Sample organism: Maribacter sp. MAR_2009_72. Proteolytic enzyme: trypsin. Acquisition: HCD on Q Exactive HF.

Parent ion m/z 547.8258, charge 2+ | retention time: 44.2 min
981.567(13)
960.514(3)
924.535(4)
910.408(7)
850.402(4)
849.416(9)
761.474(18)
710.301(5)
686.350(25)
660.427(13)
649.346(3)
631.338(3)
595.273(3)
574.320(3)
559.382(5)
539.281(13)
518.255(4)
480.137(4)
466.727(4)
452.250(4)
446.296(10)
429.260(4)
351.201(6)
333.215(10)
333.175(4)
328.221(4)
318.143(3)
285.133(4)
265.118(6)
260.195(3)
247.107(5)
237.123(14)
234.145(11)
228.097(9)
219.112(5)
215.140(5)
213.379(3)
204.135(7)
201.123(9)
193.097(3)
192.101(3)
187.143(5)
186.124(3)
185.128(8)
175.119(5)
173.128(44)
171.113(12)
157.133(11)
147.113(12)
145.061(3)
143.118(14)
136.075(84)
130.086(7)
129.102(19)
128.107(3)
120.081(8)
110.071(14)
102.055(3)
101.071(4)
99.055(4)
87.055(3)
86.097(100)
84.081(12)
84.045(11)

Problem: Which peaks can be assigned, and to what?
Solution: 84.081 = Imm-K-NH3; 86.097 = Imm-L/I; 129.102 = y1-H2O; 130.086 = y1-NH3; 136.075 = Imm-Y; 143.118 = a2; 147.113 = y1; 171.113 = b2; 187.143 = int. TI-CO; 215.140 = int. TI; 234.145 = y2; 237.123 = int. YT-CO; 247.107 = int. YT-H2O; 265.118 = int. YT; 328.221 = int. TII; 333.215 = y3; 446.296 = y4; 518.255 = b5-H2O; 559.382 = y5; 631.338 = b6-H2O; 649.346 = b6; 660.427 = y6; 761.474 = y7; 924.535 = y8; 981.567 = y9

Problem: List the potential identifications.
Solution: LGYTTIIVSK
Probability: 0.99
Probable co-eluting peptide: GSTYFSTFGK, charge 2, m/z 547.76; its peaks: 145.061 = b2; 204.135 = y2; 351.201 = y3; 452.250 = y4; 539.281 = y5; 686.350 = y6; 849.416 = y7